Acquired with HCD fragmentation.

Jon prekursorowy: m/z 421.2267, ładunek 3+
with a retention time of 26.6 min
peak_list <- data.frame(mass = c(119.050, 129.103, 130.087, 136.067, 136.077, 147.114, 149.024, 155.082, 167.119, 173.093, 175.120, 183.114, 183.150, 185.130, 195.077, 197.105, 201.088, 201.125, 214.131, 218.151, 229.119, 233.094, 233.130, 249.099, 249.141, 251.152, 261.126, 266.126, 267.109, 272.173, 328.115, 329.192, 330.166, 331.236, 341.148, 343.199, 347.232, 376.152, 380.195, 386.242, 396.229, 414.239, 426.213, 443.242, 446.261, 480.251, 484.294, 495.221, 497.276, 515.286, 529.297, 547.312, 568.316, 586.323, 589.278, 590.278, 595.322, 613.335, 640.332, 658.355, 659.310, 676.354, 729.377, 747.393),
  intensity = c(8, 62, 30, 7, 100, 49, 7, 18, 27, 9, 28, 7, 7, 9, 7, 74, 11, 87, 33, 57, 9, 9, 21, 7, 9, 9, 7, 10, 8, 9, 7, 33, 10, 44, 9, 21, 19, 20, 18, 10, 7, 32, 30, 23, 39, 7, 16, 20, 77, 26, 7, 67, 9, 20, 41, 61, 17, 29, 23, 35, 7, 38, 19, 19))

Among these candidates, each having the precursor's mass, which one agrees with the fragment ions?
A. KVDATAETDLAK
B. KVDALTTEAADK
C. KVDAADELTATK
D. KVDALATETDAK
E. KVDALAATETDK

Option A, KVDATAETDLAK. Matched b and y ions per candidate: 11 for A, 3 for B, 3 for C, 4 for D and 3 for E.

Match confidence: confident
Fragment ions:
  147.11 y1
  218.15 y2
  331.24 y3
  446.26 y4
  547.31 y5
  676.35 y6
  747.39 y7
  343.20 b3
  414.24 b4
  515.29 b5
  586.32 b6
  129.10 y1-H2O
  130.09 y1-NH3
  201.13 y2-NH3
  529.30 y5-H2O
  330.17 y6-NH3++
  729.38 y7-H2O
  396.23 b4-H2O
  497.28 b5-H2O
  249.14 b5-H2O++
  568.32 b6-H2O
  386.24 a4
  155.08 AT-H2O internal
  173.09 AT internal
  185.13 LA internal
  201.09 AE internal
  229.12 DL internal